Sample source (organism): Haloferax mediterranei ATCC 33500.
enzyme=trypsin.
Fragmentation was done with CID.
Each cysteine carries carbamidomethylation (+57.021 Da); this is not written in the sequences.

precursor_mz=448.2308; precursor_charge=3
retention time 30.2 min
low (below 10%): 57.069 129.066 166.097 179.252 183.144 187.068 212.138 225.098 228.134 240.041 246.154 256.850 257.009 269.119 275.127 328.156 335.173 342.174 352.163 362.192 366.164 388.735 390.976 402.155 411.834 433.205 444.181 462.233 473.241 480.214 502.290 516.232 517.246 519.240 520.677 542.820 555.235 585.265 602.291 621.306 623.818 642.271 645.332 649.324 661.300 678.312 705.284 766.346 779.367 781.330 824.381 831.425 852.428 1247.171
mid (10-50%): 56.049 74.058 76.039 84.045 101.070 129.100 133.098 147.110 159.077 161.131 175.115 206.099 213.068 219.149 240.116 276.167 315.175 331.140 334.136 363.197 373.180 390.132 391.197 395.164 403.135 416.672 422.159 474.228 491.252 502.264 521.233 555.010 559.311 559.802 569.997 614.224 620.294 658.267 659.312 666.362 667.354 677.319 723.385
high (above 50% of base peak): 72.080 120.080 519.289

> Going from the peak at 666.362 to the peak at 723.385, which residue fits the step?
The peaks are 57.023 apart, matching glycine (G) with residue mass 57.021.

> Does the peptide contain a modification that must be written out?
No modification to report.

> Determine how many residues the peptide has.
11 amino acid residues.

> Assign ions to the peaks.
ion	m/z
y2+	276.167
y3+	363.197
y4+	491.252
y5+	620.294
y6+	677.319
y7+	824.381
y8++	462.233
b4+	519.289
b5+	666.362
b6+	723.385
b6++	362.192
b7+	852.428
y4-H2O+	473.241
y4-NH3+	474.228
y5-H2O+	602.291
y6-H2O+	659.312
b4-NH3+	502.264
b5-NH3+	649.324
internal FGE	334.136
internal YQV	391.197
internal VFGE	433.205
imm(V)	72.080
imm(E-H2O)	84.045
imm(Q)	101.070
imm(F)	120.080

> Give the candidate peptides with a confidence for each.
KYQVFGEQSTR (confidence 0.99)

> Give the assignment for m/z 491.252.
The ion y4+ gives the peak at m/z 491.252; it corresponds to the last 4 residues (QSTR), charge 1+.

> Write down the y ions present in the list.
y2, y3, y4, y5, y6, y7 and y8.

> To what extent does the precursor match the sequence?
The m/z should be 448.2298 in theory, so the error is +2.1 ppm.